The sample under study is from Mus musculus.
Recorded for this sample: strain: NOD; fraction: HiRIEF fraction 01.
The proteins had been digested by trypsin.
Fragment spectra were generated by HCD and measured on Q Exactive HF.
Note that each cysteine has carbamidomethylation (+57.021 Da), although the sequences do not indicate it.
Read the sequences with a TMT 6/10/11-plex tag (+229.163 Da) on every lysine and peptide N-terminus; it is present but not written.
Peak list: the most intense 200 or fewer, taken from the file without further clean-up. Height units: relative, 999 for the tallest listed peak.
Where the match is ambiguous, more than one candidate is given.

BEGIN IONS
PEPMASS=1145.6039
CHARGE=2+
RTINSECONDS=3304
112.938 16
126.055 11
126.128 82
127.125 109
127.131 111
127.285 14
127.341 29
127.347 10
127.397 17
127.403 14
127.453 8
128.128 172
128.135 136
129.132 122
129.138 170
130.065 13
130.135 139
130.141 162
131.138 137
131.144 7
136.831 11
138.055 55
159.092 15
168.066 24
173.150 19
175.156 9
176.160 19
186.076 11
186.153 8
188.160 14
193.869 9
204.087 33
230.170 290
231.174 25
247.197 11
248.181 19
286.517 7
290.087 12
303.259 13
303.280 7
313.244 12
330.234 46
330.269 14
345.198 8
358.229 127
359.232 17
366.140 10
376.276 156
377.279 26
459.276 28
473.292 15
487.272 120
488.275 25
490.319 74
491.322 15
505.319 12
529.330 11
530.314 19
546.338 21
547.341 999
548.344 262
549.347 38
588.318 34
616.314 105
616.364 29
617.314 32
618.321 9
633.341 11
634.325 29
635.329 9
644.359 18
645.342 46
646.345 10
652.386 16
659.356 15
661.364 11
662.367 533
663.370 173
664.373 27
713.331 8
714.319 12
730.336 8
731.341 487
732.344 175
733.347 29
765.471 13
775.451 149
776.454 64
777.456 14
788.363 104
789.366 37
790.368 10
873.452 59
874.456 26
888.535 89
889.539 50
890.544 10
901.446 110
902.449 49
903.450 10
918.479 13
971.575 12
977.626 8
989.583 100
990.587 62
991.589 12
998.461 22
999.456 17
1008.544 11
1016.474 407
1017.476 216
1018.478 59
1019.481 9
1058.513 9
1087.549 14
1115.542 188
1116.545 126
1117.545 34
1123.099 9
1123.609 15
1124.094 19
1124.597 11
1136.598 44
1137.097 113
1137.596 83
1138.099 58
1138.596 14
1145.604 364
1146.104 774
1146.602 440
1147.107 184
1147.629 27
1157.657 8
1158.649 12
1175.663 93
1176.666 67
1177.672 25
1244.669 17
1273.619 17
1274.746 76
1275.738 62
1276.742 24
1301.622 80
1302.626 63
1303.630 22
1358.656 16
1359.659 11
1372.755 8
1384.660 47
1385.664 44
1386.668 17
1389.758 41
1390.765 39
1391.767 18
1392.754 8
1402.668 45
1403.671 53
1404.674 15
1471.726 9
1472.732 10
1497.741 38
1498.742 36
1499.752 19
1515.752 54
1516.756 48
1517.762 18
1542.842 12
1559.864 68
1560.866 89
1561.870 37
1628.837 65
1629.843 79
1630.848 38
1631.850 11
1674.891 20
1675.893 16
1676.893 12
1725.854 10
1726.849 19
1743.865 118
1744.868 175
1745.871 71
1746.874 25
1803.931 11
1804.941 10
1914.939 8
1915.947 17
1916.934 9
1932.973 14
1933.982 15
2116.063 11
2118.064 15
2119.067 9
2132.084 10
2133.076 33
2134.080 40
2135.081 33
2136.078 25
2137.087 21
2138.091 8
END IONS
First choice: QEEDGIDVWTLLN(deam)GNK
Reliability: very high
Modified residues: deamidation on N13
Elemental formula: C95[13C]8H162N22[15N]2O34
Monoisotopic mass: 2289.1894 Da
Matched intensity: 90%
Cleavages seen: 15 of 15
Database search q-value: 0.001
Protein match: Selenoprotein P (Selenop, P70274)
Position in protein: 116-131
Taxon: Mus musculus
Neutral mass: 2289.193 Da
Explained peaks: y1+ (376.276), y2+ (490.319), y3+ (547.341), y4+ (662.367), y5+ (775.451), y6+ (888.535), y7+ (989.583), y8+ (1175.663), y10+ (1389.758), y12+ (1559.864), y13+ (1674.891), y14+ (1803.931), y15+ (1932.973), b1+ (358.229), b2+ (487.272), b3+ (616.314), b4+ (731.341), b5+ (788.363), b6+ (901.446), b7+ (1016.474), b8+ (1115.542), b9+ (1301.622), b10+ (1402.668), b11+ (1515.752), b12+ (1628.837), b13+ (1743.865), b15+ (1914.939), y2-NH3+ (473.292), y3-H2O+ (529.330), y3-NH3+ (530.314), y4-H2O+ (644.359), y4-NH3+ (645.342), y7-H2O+ (971.575), y8-H2O+ (1157.657), y12-NH3+ (1542.842), y15-NH3+ (1915.947), b4-H2O+ (713.331), b4-NH3+ (714.319), b7-H2O+ (998.461), b10-H2O+ (1384.660), b11-H2O+ (1497.741), b13-H2O+ (1725.854), b13-NH3+ (1726.849), a1+ (330.234), a2+ (459.276), a3+ (588.318), a6+ (873.452), a8+ (1087.549), a9+ (1273.619), p-H2O++ (1136.598), p-NH3++ (1137.097), p++ (1145.604), W immonium (159.092), cleaved tag (230.170), tag reporter (126.128), tag reporter (127.125), tag reporter (127.131), tag reporter (128.128), tag reporter (128.135), tag reporter (129.132), tag reporter (129.138), tag reporter (130.135), tag reporter (130.141), tag reporter (131.138), tag reporter (131.144), cleaved tag M+1 (231.174), b1+ M+1 (359.232), y1+ M+1 (377.279), b2+ M+1 (488.275), y2+ M+1 (491.322), y3+ M+1 (548.344), y3+ M+2 (549.347), b3+ M+1 (617.314), b3+ M+2 (618.321), y4-NH3+ M+1 (646.345), y4+ M+1 (663.370), y4+ M+2 (664.373), b4+ M+1 (732.344), b4+ M+2 (733.347), y5+ M+1 (776.454), y5+ M+2 (777.456), b5+ M+1 (789.366), b5+ M+2 (790.368), a6+ M+1 (874.456), y6+ M+1 (889.539), y6+ M+2 (890.544), b6+ M+1 (902.449), b6+ M+2 (903.450), y7+ M+1 (990.587), y7+ M+2 (991.589), b7-H2O+ M+1 (999.456), b7+ M+1 (1017.476), b7+ M+2 (1018.478), b7+ M+3 (1019.481), b8+ M+1 (1116.545), b8+ M+2 (1117.545), p-NH3++ M+1 (1137.596), p-NH3++ M+2 (1138.099), p-NH3++ M+3 (1138.596), p++ M+1 (1146.104), p++ M+2 (1146.602), p++ M+3 (1147.107), y8+ M+1 (1176.666), y8+ M+2 (1177.672), b9+ M+1 (1302.626), b9+ M+2 (1303.630), b10-H2O+ M+1 (1385.664), b10-H2O+ M+2 (1386.668), y10+ M+1 (1390.765), y10+ M+2 (1391.767), b10+ M+1 (1403.671), b10+ M+2 (1404.674), b11-H2O+ M+1 (1498.742), b11-H2O+ M+2 (1499.752), b11+ M+1 (1516.756), b11+ M+2 (1517.762), y12+ M+1 (1560.866), y12+ M+2 (1561.870), b12+ M+1 (1629.843), b12+ M+2 (1630.848), b12+ M+3 (1631.850), y13+ M+1 (1675.893), y13+ M+2 (1676.893), b13+ M+1 (1744.868), b13+ M+2 (1745.871), b13+ M+3 (1746.874), y14+ M+1 (1804.941), y15+ M+1 (1933.982)